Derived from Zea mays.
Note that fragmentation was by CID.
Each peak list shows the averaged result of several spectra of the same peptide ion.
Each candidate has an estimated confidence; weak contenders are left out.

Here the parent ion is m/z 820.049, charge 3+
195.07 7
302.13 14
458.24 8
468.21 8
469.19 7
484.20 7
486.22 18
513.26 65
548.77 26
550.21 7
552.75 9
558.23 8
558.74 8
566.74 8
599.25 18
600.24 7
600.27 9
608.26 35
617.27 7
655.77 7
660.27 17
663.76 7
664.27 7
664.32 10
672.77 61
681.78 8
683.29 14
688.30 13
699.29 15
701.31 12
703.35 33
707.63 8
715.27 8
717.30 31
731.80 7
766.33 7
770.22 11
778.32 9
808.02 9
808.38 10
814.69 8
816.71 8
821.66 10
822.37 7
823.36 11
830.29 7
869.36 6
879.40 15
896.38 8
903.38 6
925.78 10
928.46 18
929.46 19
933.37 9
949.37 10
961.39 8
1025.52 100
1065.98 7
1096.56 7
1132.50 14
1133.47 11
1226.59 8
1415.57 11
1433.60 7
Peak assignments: 703.35 y7+, 928.46 y9+, 1025.52 y10+, 513.26 y10++, 1096.56 y11+, 548.77 y11++, 879.40 y18++, 486.22 b6+, 600.27 b7+, 701.31 b8+, 903.38 b10+, 1132.50 b13+, 1433.60 b16+, 468.21 b6-H2O+, 469.19 b6-NH3+, 683.29 b8-H2O+, 1415.57 b16-H2O+, 458.24 a6+, 302.13 int. TEA, 929.46 y9+ isotope
Sequence: NAGSGVNTDSGATTEAPPQPVGTSDK
P(correct): 90%
Modifications: none; Chemical formula: C99H160N30O43; Calculated monoisotopic mass: 2457.1256 Da; Intensity explained: 46%; Bonds covered: 9 of 25; Stretches of unproven order: N1-V6, D9-S10, G11-T13, T14-E15, P18-Q19, P20-K26